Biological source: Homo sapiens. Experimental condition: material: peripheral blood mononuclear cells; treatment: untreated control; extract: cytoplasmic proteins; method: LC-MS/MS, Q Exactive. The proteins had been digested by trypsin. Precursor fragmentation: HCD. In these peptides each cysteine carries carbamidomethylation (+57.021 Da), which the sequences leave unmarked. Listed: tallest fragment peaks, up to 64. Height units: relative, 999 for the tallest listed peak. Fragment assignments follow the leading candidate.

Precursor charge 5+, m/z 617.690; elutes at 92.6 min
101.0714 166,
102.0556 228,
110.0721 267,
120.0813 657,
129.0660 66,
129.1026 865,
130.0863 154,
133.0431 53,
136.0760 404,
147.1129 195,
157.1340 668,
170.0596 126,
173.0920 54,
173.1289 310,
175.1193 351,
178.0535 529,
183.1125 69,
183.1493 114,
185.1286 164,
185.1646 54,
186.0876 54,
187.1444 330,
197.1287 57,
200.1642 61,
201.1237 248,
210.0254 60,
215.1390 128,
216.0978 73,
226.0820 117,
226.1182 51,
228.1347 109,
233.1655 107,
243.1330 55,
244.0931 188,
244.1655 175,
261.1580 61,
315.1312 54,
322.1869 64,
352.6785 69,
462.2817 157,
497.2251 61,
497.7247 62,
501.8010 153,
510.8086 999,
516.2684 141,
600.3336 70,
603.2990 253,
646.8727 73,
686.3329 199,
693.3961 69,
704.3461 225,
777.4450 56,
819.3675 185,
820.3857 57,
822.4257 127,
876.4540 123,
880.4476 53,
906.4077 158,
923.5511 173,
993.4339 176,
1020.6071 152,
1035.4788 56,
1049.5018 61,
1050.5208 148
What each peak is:
y1 175.1193
y2 322.1869
y4 516.2684
y5 603.2990
y6 704.3461
y6++ 352.6785
y7 819.3675
y8 906.4077
y9 993.4339
y9++ 497.2251
b2 185.1286
b9 1035.4788
y6-H2O 686.3329
a2 157.1340
immonium E 102.0556
immonium H 110.0721
immonium F 120.0813
immonium Y 136.0760
y9++ M+1 497.7247
Sequences that fit: {"AIN(+0.98)EAYKEDYHKSLEDALSSDTSGHFR": "fairly high, 85%"}
Modifications: deamidation on N3
Chemical formula: C133H198N36O49
Theoretical neutral mass: 3083.4108 Da
Intensity explained: 38%
Protein: Annexin A6 (ANXA6, P08133)
Protein positions: 472-498
Precursor neutral mass: 3083.414 Da
Order not shown by the fragments: A1-I2, N3-D9, Y10-L18, G24-H25